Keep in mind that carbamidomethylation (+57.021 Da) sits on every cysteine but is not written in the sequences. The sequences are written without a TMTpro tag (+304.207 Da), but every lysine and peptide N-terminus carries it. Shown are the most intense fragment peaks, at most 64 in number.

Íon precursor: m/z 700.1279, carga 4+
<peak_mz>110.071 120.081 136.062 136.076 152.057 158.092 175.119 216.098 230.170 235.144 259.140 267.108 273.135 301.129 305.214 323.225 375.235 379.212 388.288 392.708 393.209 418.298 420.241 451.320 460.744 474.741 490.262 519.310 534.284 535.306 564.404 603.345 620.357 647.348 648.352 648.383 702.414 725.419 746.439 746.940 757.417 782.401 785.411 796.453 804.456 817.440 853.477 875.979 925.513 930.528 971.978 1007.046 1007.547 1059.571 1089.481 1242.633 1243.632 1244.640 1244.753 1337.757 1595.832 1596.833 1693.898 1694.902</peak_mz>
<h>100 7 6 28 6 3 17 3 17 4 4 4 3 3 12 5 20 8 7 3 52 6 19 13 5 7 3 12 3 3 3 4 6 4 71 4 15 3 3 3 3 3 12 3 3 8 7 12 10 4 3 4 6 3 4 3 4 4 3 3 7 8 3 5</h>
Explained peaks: y1 +R = 175.119 | y3 +VT = 375.235 | y4 +D = 490.262 | y5 +I = 603.345 | y6 +V = 702.414 | y7 +D = 817.440 | y8 +I = 930.528 | y9 +E = 1059.571 | y10(2+) +K = 746.439 | y13(2+) +GSD = 875.979 | y14(2+) +V = 925.513 | y15(2+) +Y = 1007.046 | b1 +D = 420.241 | b2 +V = 519.310 | b3 +E = 648.352 | b4 +H = 785.411 | b4(2+) = 393.209 | b5(2+) +Y = 474.741 | y1-NH3 = 158.092 | y2-NH3 = 259.140 | a3 = 620.357 | a4 = 757.417 | internal-EH = 267.108 | internal-HY-CO = 273.135 | internal-HY = 301.129 | immonium H = 110.071 | immonium Y = 136.076 | cleaved tag = 305.214 | y10(2+) M+1 = 746.940 | y15(2+) M+1 = 1007.547
Call: DVEHYVGSDKEIDVIDVTR
Estimated confidence: very high, 99%
Next best: none close
PTMs: only the fixed ones; Chemical formula: C110[13C]14H199N27[15N]4O41; Intensity explained: 72%; Organism: Homo sapiens; Order not shown by the fragments: G7-D9, V17-T18

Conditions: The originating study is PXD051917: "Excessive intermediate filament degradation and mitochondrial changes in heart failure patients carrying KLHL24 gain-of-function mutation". Sample: Homo sapiens. Digestion protease: trypsin. Fragmentation by HCD; spectra measured on Orbitrap Exploris 480.